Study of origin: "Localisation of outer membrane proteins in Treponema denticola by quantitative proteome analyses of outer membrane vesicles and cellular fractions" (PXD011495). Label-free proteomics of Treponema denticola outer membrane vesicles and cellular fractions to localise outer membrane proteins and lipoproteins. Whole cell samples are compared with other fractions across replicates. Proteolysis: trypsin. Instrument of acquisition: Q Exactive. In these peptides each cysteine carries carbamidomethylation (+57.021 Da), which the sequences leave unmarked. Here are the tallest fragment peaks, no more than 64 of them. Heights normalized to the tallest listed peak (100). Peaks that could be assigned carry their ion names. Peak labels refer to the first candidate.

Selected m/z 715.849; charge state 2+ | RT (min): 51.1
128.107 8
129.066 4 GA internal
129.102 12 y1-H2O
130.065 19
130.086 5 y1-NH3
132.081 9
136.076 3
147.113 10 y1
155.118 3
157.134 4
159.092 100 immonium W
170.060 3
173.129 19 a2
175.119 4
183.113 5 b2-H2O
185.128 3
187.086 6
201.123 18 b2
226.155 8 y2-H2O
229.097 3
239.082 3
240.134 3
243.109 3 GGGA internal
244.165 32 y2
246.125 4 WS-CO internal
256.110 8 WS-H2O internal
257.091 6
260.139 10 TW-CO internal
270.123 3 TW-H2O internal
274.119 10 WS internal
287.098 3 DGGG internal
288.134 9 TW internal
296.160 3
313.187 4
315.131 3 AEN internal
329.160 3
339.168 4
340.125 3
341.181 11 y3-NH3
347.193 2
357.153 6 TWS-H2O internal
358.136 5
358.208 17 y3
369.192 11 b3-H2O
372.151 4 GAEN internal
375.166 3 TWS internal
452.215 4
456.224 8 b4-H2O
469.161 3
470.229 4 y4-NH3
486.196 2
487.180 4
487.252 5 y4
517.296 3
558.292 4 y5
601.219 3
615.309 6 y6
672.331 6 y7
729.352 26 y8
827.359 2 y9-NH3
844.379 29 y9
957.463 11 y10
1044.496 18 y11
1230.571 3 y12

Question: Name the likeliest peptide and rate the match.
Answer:
1. VTWSIDGGGAENPK | 99%

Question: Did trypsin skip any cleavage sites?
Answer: It has none.

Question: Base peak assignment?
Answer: You are looking at immonium W at m/z 159.092, which corresponds to the immonium ion of tryptophan.

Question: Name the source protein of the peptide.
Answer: Lipoprotein (TDE_0139, Q73RF0), residues 43 to 56.